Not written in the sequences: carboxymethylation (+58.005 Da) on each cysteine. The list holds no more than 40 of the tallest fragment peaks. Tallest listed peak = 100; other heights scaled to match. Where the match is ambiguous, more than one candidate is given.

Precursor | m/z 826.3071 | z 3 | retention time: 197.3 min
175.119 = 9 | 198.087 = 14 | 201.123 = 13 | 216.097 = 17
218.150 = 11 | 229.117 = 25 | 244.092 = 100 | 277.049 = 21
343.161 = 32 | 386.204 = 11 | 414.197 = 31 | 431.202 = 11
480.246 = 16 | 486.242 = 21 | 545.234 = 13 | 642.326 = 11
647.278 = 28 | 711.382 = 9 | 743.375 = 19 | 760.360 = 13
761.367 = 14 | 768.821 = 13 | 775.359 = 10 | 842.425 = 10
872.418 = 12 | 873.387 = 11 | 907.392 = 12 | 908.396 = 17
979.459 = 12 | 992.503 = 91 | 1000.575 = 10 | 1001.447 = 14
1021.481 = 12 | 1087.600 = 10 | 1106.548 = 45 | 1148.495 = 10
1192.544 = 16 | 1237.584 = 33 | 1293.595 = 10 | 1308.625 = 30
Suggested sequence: CDCTESWGGCIM(ox)EETGVSHSR
Match probability: 0.90
PTMs: oxidation on M12
Formula: C96H145N27O42S4
Calculated monoisotopic mass: 2475.8923 Da
Precursor mass error: +2.9 ppm
Bonds covered: 9 of 20
Order taken from the database: C1-D2, C3-W7, G8-I11, G16-V17, S18-S20
Peak labels: 175.119 y1 | 486.242 y4 | 642.326 y6 | 743.375 y7 | 872.418 y8 | 1001.447 y9 | 1148.495 y10 | 768.821 y14++ | 277.049 b2

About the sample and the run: Species listed for the study: Callithrix jacchus and Mus musculus. The sample: health: normal; time: adult; extract: postsynaptic density fraction. The protein sample was treated with trypsin for digestion. Fragment spectra were generated by HCD and measured on Q Exactive HF-X.